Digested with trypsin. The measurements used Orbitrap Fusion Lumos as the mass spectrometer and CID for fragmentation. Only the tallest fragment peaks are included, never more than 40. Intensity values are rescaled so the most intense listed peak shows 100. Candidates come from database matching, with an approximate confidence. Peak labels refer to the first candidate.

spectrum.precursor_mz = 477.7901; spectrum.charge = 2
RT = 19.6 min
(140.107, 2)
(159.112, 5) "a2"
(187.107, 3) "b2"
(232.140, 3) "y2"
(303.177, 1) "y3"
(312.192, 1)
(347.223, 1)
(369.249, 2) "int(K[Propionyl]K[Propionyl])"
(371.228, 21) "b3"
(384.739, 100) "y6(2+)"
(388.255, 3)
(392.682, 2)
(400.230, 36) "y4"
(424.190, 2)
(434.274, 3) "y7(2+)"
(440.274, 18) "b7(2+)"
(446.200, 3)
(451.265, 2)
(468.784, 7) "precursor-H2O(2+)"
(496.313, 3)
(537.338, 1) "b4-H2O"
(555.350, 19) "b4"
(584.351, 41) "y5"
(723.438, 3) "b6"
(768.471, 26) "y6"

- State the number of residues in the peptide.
  It contains 8 residues.

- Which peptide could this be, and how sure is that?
  SVK[Propionyl]K[Propionyl]PARG
Estimated probability: 0.90

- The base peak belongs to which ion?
  That peak, m/z 384.739, is y6(2+): the last 6 residues (KKPARG), charge 2+.

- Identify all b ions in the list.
  b2, b3, b4, b6 and b7.